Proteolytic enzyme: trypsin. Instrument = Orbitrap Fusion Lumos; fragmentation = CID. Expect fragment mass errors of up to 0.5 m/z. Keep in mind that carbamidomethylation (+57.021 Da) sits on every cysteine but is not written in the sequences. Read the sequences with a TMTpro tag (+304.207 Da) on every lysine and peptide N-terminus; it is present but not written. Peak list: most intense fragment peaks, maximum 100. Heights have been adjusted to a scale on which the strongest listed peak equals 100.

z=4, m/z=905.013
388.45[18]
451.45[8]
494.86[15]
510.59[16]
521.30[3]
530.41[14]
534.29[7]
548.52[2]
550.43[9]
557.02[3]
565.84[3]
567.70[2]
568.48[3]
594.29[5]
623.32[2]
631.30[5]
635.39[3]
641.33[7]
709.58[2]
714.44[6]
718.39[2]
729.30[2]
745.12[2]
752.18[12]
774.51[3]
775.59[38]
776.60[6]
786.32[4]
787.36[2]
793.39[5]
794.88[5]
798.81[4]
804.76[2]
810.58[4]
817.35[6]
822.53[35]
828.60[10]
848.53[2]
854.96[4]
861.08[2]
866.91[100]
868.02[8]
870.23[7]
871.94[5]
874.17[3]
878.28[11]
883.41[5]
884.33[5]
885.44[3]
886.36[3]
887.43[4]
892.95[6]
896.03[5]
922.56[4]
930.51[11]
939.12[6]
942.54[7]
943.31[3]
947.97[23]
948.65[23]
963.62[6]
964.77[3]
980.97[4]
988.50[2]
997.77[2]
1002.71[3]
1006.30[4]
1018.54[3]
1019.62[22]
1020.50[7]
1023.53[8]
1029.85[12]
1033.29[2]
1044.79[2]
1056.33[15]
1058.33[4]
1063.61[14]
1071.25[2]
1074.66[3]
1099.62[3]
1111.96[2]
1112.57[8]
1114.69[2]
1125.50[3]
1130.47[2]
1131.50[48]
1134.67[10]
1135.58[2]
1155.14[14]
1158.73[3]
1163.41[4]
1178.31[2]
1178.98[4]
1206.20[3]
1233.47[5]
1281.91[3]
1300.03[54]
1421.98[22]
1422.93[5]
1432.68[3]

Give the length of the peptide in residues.
24 residues.

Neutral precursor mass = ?
3616.023 Da; that is (m/z − 1.00728) times 4.

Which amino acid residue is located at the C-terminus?
K (lysine).

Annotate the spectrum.
b18³⁺ = 866.91, b18²⁺ = 1300.03, y4 = 775.59, y6 = 1019.62, b20²⁺ = 1421.98, y4²⁺ = 388.45, y6²⁺ = 510.59, b23³⁺ = 1056.33, b14³⁺ = 752.18, y7 = 1134.67, b17³⁺ = 828.60, y2 = 550.43, y1 = 451.45, y6 isotope = 1020.50, y4 isotope = 776.60, y5 = 922.56, y7 isotope = 1135.58, b13²⁺ = 1071.25

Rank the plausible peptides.
NIVHCDLKPENVLLASADPFPQVK
ID confidence: 99%

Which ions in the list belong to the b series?
b13, b14, b17, b18, b20 and b23.

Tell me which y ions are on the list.
y1, y2, y4, y5, y6 and y7.